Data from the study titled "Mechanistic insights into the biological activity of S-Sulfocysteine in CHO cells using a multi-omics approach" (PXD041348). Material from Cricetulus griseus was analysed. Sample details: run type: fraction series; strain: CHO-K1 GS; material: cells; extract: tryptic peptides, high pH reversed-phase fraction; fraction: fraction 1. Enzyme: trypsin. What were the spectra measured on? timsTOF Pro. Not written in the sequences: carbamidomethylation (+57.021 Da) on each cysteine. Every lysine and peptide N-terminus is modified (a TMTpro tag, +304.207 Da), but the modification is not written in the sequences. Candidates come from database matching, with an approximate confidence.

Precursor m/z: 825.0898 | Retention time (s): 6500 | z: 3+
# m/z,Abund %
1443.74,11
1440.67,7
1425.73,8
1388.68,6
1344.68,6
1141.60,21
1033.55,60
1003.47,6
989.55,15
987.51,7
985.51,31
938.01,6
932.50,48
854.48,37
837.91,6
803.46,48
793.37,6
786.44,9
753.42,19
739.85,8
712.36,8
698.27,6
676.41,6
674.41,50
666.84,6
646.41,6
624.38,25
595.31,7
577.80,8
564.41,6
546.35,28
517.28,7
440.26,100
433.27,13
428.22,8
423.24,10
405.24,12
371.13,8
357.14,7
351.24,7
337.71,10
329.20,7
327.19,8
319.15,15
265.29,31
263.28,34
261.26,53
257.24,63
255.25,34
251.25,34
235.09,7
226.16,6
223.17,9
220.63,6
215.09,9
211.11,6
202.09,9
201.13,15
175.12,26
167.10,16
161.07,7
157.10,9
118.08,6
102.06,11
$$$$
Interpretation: QLQEETPSDGVMTEALPPAR 0.99
Molecular formula: C99[13C]7H174N26[15N]2O37S
Monoisotopic mass: 2472.2491 Da
Intensity explained: 47%
Bonds covered: 13 of 19
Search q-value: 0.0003
Matched peaks: 175.12: y1 +R | 440.26: y4 +PPA | 220.63: y4^2+ | 624.38: y6 +AL | 753.42: y7 +E | 854.48: y8 +T | 985.51: y9 +M | 1141.60: y11 +GV | 433.27: b1 +Q | 546.35: b2 +L | 674.41: b3 +Q | 803.46: b4 +E | 932.50: b5 +E | 1033.55: b6 +T | 786.44: b4-NH3 | 357.14: internal PSDG